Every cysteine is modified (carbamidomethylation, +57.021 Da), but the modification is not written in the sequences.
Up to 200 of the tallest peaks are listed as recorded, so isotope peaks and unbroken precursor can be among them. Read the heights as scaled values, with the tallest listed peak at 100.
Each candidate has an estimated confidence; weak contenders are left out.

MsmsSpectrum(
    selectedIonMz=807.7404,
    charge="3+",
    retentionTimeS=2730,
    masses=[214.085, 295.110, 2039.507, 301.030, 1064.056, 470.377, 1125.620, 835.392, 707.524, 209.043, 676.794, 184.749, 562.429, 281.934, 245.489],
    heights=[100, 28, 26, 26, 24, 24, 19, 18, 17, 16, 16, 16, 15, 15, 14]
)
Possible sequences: {"FM(+15.99)LGSTSNHAIHHAPCSVLVVK": "60%"}
Observed mass: 2420.199 Da
Assigned peaks:
295.110,b(2)
1064.056,y(20)^2+

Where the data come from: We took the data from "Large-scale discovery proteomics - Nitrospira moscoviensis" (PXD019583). The sample material stems from Nitrospira moscoviensis. Conditions of this sample: run type: fraction series; strain: M-1; genome: NZ_CP011801.1; material: cells; medium: NOB mineral salts medium with nitrite; setting: membrane bioreactor, steady state; extract: soluble protein fraction, high pH reversed-phase fractionated; fraction: high pH fraction 8. enzyme=trypsin. Recorded on Q Exactive.